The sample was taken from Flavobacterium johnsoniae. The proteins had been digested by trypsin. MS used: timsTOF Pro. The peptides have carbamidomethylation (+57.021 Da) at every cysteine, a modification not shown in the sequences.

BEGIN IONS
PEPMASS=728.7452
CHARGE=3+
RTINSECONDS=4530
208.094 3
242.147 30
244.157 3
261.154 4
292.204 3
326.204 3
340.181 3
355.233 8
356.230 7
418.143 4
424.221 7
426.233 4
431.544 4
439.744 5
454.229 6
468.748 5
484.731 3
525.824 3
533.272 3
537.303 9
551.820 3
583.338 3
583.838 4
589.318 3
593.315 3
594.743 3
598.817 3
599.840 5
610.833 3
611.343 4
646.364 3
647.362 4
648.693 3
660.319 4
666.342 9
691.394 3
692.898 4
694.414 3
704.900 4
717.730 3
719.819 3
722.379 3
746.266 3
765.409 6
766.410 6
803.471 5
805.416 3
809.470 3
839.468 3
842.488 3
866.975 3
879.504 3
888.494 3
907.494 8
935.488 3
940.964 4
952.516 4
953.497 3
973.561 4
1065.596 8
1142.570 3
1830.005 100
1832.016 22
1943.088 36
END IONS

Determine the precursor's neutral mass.
The neutral mass is 2183.214 Da, from (m/z − 1.00728) × 3.

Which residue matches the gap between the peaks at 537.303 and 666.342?
The gap is 129.039, which matches glutamate (E), residue mass 129.043.

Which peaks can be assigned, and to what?
242.147: b2 | 261.154: y2 | 355.233: b3 | 356.230: internal-NIK | 424.221: y3 | 439.744: y7++ | 454.229: internal-IPEN | 537.303: y4 | 551.820: y9-NH3++ | 666.342: y5 | 765.409: y6 | 866.975: y14++ | 973.561: y8-H2O | 1065.596: b9 | 1830.005: y15 | 1943.088: y16

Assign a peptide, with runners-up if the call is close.
LQIPENIKEQLIVELYNK
Estimated confidence: 99%

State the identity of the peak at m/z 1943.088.
The ion at m/z 1943.088 is y16, corresponding to the last 16 residues (IPENIKEQLIVELYNK), charge 1+.

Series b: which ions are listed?
b2, b3 and b9.